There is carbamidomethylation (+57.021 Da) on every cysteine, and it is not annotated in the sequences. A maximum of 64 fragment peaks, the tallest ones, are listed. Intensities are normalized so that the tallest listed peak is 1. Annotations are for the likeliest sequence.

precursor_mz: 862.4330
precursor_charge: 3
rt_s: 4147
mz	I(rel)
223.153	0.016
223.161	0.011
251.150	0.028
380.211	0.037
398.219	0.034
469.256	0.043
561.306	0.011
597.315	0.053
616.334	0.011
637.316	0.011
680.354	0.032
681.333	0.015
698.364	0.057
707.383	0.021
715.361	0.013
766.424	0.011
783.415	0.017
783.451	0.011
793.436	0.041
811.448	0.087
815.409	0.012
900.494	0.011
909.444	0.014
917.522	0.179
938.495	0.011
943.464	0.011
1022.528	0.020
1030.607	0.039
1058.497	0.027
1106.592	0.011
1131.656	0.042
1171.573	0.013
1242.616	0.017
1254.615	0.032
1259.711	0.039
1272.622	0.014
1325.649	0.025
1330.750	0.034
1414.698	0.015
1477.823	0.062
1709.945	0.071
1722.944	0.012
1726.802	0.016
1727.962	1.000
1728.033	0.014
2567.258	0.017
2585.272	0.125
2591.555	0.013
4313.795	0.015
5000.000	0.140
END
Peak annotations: 815.41 y7+, 943.46 y8+, 1058.50 y9+, 1171.57 y10+, 1242.62 y11+, 1325.65 b13-H2O+, 1414.70 b14+, 2585.27 p+
Candidate peptides:
1. SAVNGHVIDLYSSALDQTGLHEMK	about even, 60%
Precursor neutral mass: 2584.277 Da

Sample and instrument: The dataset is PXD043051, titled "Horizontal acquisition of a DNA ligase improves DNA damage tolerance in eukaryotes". The sample analysed here came from Adineta vaga. Recorded for this sample: material: whole animal soluble protein extract. Peptides were produced with trypsin as the protease. Spectra from timsTOF Pro.